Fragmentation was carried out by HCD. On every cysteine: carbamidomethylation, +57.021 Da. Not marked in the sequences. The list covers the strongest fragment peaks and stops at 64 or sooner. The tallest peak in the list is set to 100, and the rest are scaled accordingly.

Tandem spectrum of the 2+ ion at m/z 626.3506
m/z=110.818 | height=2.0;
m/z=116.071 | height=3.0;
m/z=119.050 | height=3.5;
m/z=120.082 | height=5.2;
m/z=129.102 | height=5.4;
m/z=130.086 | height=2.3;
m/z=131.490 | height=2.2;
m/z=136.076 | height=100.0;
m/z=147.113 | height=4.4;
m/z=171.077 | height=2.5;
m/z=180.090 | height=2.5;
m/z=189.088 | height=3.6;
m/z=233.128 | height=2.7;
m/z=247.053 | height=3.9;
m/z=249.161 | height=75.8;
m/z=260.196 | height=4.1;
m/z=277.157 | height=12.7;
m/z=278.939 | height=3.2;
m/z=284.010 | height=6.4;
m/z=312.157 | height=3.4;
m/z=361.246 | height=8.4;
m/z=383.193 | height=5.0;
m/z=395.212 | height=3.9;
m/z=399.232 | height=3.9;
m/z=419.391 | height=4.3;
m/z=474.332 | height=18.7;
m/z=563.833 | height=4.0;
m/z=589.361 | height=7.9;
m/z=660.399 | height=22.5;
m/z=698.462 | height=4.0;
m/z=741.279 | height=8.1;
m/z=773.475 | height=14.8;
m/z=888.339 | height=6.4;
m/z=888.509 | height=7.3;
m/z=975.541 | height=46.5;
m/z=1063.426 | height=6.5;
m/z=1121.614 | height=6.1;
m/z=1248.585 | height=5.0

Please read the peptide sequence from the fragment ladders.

Neutral mass 1250.687 Da (precursor m/z 626.3506, 2+).

The y series goes from the C-terminus, and its starting value is water plus a proton (19.018):
y1 147.113: +128.095 = K
y2 260.196: +113.083 = L/I
y3 361.246: +101.050 = T
y4 474.332: +113.086 = L/I
y5 589.361: +115.029 = D
y6 660.399: +71.038 = A
y7 773.475: +113.076 = L/I
y8 888.509: +115.034 = D
y9 975.541: +87.032 = S
From the last y ion to the whole peptide (MH+): 276.15 = a gap that fits L/I + Y (order open)

Combined: [gap 276.15]SDLADLTLK. These steps give only the mass of each gap. L stands for leucine or isoleucine, which have the same mass.

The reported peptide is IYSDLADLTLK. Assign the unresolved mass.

IY accounts for the 276.15 gap (calc. 276.147).
The peptide's calculated mass is 1250.676 Da.

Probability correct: 0.99
Fragment matches: 147.113 y1; 260.196 y2; 361.246 y3; 474.332 y4; 589.361 y5; 660.399 y6; 773.475 y7; 888.509 y8; 975.541 y9; 277.157 b2; 129.102 y1-H2O; 130.086 y1-NH3; 249.161 a2; 136.076 imm. Y